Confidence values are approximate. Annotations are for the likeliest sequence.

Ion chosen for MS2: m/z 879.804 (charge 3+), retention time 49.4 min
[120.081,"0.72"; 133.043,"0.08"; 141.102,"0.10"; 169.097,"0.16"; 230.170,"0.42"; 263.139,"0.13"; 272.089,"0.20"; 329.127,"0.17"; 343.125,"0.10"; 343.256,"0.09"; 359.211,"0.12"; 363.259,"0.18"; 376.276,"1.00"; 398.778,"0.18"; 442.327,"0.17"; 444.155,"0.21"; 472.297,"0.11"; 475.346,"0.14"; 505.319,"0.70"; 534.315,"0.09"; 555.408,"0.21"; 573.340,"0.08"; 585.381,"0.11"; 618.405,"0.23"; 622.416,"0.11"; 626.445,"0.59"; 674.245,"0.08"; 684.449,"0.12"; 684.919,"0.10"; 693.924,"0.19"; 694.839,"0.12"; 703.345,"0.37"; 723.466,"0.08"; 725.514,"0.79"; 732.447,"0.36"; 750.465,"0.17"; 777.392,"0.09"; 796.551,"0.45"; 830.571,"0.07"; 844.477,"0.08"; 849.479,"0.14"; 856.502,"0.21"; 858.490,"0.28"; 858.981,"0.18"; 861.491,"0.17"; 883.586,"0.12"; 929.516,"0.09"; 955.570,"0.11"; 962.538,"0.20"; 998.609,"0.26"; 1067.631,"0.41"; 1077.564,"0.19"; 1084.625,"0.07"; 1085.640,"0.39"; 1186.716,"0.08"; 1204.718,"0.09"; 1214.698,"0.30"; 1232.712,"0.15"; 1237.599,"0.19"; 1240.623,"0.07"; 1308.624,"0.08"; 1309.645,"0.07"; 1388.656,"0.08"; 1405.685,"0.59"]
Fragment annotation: y1 +K[TMT6plex] 376.276, y2 +E 505.319, y3 +L 618.405, y4 +N 732.447, y5 +E 861.491, y6 +T 962.538, y7 +D 1077.564, y8 +C[Carbamidomethyl] 1237.599, y9 +A 1308.624, y10 +P 1405.685, y10(2+) 703.345, b1 +[TMT6plex]-L 343.256, b2 +V 442.327, b3 +L 555.408, b4 +A 626.445, b5 +V 725.514, b6 +A 796.551, b7 +S 883.586, b8 +D 998.609, b9 +S 1085.640, b10 +F 1232.712, y10-17 1388.656, y10-17(2+) 694.839, b9-18 1067.631, b10-18 1214.698, a10 1204.718, internal PA-28 141.102, internal PA 169.097, internal PAC[Carbamidomethyl] 329.127, internal PAC[Carbamidomethyl]D 444.155, internal PAC[Carbamidomethyl]DTE 674.245, Imm-F 120.081, Imm-C(cam) 133.043, whole tag 230.170
Best candidate: [TMT6plex]-LVLAVASDSFPAC[Carbamidomethyl]DTENLEK[TMT6plex], probability 99%
Mods: a TMT 6/10/11-plex tag on the N-terminus, carbamidomethylation on C13 and a TMT 6/10/11-plex tag on K20
Formula: C110[13C]8H191N25[15N]2O38S
Monoisotopic mass: 2636.3773 Da
Matched intensity: 73%
Cleavages seen: 19 of 19
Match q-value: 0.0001
Precursor neutral mass: 2636.390 Da

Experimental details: The biological material was derived from Rattus norvegicus. Sample details: material: adenohypophysis; multiplexed conditions: negative control and GnRH (gonadorelin) treated. The proteins underwent trypsin digestion. The peptide ions were fragmented by HCD; the mass spectrometer was Q Exactive HF.